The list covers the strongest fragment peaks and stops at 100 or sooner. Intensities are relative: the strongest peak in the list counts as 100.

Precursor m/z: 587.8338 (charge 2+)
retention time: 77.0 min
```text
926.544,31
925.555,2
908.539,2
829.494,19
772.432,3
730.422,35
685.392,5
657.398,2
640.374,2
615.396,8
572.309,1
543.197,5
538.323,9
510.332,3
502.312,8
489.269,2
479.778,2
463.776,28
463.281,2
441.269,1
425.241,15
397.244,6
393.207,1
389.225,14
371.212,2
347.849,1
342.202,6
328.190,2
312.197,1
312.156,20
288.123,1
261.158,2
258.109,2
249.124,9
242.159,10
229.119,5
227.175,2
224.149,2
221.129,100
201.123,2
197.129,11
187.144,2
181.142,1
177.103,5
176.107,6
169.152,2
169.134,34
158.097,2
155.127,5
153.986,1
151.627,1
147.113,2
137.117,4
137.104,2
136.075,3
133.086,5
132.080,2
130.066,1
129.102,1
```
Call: TFPVDILFSK(+8.01) (prob. 0.99)
Mods: a heavy SILAC label on K10
Calculated mass: 1173.6525 Da
Mass error: +0.5 ppm
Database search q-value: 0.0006
Stretches of unproven order: T1-F2
Assignments:
221.13	a2
730.42	y6
169.13	internal PV-CO
926.54	y8
463.78	y8++
312.16	internal PVD
829.49	y7
425.24	internal PVDI
389.23	y3
197.13	internal PV
242.16	y2
538.32	internal PVDIL
249.12	b2
615.40	y5
502.31	y4
342.20	internal DIL
685.39	internal PVDILF
155.13	y1
229.12	internal DI
137.12	y1-H2O
224.15	y2-H2O
908.54	y8-H2O
489.27	internal DILF
227.18	internal IL
201.12	internal DI-CO
261.16	internal LF
328.19	internal VDI
441.27	internal VDIL

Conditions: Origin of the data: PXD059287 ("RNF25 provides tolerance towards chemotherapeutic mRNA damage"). Taxon: Homo sapiens. SILAC HAP1 lysates (RIPA, 500 mM NaCl, sonication) pooled 1:1:1, acetone precipitated, trypsin digested; diGly antibody or TiO2 enrichment, SCX fractionation, StageTips; nanoLC C18 55 cm, DDA top15 HCD on Orbitrap. The sample: strain: HAP1; material: cells; dose: 5 µM; time: 4 hours; extract: diGly (ubiquitin remnant) peptide enrichment. Peptides were produced with trypsin as the protease. Note that the data were acquired on Q Exactive Plus with HCD fragmentation.